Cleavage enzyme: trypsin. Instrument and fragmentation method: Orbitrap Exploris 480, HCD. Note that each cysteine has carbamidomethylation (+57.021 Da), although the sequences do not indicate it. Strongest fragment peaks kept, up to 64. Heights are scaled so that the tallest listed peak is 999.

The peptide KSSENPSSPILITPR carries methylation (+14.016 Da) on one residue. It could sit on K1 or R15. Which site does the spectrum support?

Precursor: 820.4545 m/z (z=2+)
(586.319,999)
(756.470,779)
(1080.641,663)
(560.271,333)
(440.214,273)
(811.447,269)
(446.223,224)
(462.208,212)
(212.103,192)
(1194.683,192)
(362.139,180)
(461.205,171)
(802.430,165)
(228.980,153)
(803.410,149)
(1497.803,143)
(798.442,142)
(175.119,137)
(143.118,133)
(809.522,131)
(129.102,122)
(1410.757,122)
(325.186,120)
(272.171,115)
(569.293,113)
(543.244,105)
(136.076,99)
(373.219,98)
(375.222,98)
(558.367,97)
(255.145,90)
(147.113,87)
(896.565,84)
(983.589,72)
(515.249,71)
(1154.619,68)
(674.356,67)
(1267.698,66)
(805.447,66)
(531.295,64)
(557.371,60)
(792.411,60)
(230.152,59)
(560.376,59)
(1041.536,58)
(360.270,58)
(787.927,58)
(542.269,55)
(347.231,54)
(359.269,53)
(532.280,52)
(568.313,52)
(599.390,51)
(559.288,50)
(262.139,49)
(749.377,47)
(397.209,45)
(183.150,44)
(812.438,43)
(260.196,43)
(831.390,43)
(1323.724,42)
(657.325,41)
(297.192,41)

K1 carries the modification: K(+14.02)SSENPSSPILITPR. K1 accounts for b4 at 446.223, b5 at 560.271 and y10 at 1080.641, which R15 cannot do.

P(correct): 90%
Peak assignments:
| m/z | ion |
|---|---|
| 175.119 | y1 |
| 230.152 | b2 |
| 255.145 | y2-17 |
| 272.171 | y2 |
| 373.219 | y3 |
| 446.223 | b4 |
| 543.244 | b5-17 |
| 560.271 | b5 |
| 569.293 | b11-17^2+ |
| 599.390 | y5 |
| 657.325 | b6 |
| 809.522 | y7 |
| 811.447 | p-18^2+ |
| 831.390 | b8 |
| 896.565 | y8 |
| 983.589 | y9 |
| 1041.536 | b10 |
| 1080.641 | y10 |
| 1154.619 | b11 |
| 1194.683 | y11 |
| 1267.698 | b12 |
| 1323.724 | y12 |
| 1410.757 | y13 |
| 1497.803 | y14 |